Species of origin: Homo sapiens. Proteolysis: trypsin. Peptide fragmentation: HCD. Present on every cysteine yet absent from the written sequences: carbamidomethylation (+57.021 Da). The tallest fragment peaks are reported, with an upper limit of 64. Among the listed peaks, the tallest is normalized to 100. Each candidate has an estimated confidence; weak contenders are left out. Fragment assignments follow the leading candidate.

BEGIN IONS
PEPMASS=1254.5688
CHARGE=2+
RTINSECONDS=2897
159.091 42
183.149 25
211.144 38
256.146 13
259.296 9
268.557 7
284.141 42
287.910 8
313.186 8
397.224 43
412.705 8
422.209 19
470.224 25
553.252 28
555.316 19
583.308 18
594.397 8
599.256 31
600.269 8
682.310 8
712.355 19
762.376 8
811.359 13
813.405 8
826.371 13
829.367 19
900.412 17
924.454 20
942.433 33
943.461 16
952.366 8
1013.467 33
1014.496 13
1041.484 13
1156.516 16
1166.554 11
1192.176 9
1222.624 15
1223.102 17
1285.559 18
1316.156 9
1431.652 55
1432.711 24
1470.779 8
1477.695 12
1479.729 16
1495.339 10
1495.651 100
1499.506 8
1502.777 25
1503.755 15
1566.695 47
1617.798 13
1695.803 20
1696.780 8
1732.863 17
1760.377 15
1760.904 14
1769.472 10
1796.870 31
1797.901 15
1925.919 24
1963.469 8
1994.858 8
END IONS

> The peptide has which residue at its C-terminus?
K = lysine.

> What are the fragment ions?
159.091 = immonium W, 183.149 = a2, 211.144 = b2, 397.224 = b3, 422.209 = y3, 470.224 = PWW internal, 553.252 = y4, 583.308 = b4, 712.355 = b5, 813.405 = b6, 826.371 = y6, 942.433 = b7, 1013.467 = b8, 1495.651 = y12, 1566.695 = y13

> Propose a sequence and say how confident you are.
LPWWETEAPLEDSQCLMM[+15.9949]QK
How sure: near certain

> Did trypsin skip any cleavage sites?
There are none.

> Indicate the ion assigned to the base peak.
m/z 1495.651 is y12: the last 12 residues (PLEDSQCLMMQK), charge 1+.

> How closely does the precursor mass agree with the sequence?
We calculate m/z 1254.5658, so the error is +2.4 ppm.

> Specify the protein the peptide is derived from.
Thyroglobulin (TG, P01266), residues 1551 to 1570.